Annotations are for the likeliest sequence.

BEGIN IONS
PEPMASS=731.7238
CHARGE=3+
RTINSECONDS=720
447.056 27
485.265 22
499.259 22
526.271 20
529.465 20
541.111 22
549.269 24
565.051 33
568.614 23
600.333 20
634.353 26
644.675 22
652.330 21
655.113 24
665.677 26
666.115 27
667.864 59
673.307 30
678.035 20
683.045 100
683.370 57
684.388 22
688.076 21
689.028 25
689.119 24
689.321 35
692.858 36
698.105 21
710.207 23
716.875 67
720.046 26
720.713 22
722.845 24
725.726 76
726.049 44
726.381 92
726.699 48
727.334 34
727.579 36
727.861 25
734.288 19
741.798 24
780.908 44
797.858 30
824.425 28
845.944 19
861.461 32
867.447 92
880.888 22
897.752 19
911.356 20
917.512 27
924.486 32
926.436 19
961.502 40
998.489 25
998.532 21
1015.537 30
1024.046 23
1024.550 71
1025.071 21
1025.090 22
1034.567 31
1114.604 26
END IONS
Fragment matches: 867.447: y16 2+; 689.028: y19 3+; 634.353: b6; 499.259: b9 2+; 845.944: b15 2+; 1024.046: b19 2+; 1015.537: b19-NH3 2+; 725.726: prec-H2O 3+; 726.049: prec-NH3 3+; 726.381: prec-NH3 3+ isotope
Match: KAFLSSPEHVNRPINGNGKQ
Probability correct: 0.90
PTMs: none | Cleavages seen: 6 of 19

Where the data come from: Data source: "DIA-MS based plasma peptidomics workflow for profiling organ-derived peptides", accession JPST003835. The sample is from Mus musculus. Sample conditions: material: liver; extract: endogenous peptide extract. No enzymatic digestion preceded the measurement of these peptides. Acquisition instrument: timsTOF HT.